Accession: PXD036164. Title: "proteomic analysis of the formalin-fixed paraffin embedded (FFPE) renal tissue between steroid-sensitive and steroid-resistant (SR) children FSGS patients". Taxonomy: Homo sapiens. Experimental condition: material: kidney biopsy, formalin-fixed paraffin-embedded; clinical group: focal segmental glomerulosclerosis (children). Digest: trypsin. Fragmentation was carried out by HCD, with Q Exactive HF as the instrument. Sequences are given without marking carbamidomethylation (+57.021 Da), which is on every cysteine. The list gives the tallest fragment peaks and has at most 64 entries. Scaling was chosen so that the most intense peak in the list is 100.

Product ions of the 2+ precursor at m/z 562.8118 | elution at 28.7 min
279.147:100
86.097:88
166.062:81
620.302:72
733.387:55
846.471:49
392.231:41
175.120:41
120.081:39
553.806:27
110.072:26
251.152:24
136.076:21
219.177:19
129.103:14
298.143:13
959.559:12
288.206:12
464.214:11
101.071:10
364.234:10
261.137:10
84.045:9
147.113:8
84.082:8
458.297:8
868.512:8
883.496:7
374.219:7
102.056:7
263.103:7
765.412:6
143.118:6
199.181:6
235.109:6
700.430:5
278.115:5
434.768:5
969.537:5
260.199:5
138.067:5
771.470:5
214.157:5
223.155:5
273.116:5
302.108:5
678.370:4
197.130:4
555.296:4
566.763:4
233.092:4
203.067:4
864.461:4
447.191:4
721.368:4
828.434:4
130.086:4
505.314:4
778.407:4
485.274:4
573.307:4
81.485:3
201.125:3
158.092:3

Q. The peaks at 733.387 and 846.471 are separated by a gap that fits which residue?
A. The spacing of 113.084 matches leucine or isoleucine (L/I), whose residue mass is 113.084.

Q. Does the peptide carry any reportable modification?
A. Yes, the peptide bears formylation on the N-terminus.

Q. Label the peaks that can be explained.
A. 175.120 [y1] | 464.214 [y4] | 620.302 [y6] | 733.387 [y7] | 846.471 [y8] | 959.559 [y9] | 166.062 [b1] | 279.147 [b2] | 392.231 [b3] | 505.314 [b4] | 158.092 [y1-NH3] | 261.137 [b2-H2O] | 374.219 [b3-H2O] | 138.067 [a1] | 251.152 [a2] | 364.234 [a3] | 553.806 [precursor-H2O 2+] | 203.067 [SD internal] | 86.097 [immonium L/I] | 110.072 [immonium H]

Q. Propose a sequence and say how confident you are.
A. (fo)-HLLIGVSSDR [high]

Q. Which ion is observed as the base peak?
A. Peak at m/z 279.147, assigned b2: the first 2 residues (HL), charge 1+.

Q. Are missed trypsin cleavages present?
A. It has none.

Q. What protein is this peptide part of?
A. ATP synthase F(1) complex subunit gamma, mitochondrial (ATP5F1C, P36542), residues 91 to 100.